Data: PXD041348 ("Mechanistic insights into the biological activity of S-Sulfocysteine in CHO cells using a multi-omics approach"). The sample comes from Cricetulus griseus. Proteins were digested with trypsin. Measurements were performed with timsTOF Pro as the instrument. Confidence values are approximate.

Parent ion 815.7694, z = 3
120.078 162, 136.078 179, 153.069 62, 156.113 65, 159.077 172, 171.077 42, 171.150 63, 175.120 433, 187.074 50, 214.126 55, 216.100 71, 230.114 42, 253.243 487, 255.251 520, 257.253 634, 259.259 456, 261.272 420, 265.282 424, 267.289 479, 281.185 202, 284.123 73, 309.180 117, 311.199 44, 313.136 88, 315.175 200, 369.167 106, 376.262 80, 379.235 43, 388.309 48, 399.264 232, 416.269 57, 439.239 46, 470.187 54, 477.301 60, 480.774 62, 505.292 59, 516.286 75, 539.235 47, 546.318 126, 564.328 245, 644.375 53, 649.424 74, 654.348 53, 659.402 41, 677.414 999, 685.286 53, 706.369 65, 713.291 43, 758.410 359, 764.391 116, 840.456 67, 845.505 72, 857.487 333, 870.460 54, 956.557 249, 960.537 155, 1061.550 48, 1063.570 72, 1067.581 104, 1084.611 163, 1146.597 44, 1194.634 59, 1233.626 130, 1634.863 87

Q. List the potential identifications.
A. (+304.21)-ATSLPADADSQQVVNIDQLR - almost certain

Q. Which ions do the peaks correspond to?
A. 677.414 -> b4 | 175.120 -> y1 | 758.410 -> y6 | 857.487 -> y7 | 956.557 -> y8 | 564.328 -> b3 | 1084.611 -> y9 | 960.537 -> b7 | 1233.626 -> b10 | 546.318 -> b3-H2O | 1067.581 -> y9-NH3 | 649.424 -> a4 | 284.123 -> PAD internal | 845.505 -> b6 | 840.456 -> y7-NH3 | 477.301 -> b2 | 416.269 -> y3 | 470.187 -> PADAD internal | 644.375 -> y5 | 1146.597 -> b9 | 659.402 -> b4-H2O